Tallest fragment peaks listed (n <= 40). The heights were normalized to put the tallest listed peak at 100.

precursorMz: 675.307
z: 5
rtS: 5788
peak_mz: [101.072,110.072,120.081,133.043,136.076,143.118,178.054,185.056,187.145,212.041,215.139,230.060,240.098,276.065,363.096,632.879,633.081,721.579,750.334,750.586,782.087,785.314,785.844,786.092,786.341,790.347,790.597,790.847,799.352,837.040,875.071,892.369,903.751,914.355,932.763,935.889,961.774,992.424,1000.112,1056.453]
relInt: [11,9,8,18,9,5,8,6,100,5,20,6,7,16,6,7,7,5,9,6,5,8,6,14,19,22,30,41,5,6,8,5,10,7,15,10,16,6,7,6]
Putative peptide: TLC[+57.0215]DSSSLLFHQISPSRDNHYEFSDC[+57.0215]EK (prob. 0.99)
Mods: carbamidomethylation on C3 and carbamidomethylation on C26
Chemical formula: C143H214N40O51S2
Bonds covered: 14 of 27
Protein match: Zinc finger protein 33A (ZNF33A, Q06730)
Position in protein: 254-281
Precursor neutral mass: 3371.499 Da
Fragment assignments:
| m/z | ion |
|---|---|
| 101.072 | Imm-Q |
| 110.072 | Imm-H |
| 120.081 | Imm-F |
| 133.043 | Imm-C(cam) |
| 136.076 | Imm-Y |
| 187.145 | a2 |
| 215.139 | b2 |
| 276.065 | internal-C[+57.0215]D |
| 363.096 | internal-C[+57.0215]DS |
| 750.334 | y18+++ |
| 785.314 | y6 |
| 799.352 | y19+++ |
| 837.040 | y20+++ |
| 892.369 | y14++ |
| 903.751 | y22+++ |
| 914.355 | y7 |
| 932.763 | y23+++ |
| 935.889 | y15++ |
| 961.774 | y24+++ |
| 992.424 | y16++ |
| 1000.112 | y25+++ |
| 1056.453 | y17++ |

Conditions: The sample was sourced from Homo sapiens. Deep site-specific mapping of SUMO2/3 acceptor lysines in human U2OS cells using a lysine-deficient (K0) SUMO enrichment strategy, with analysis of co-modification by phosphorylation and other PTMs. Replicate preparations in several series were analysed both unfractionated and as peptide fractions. The sample: strain: U2OS; material: cells; method: Q Exactive HF. Proteolysis: trypsin. Fragmentation was done with HCD.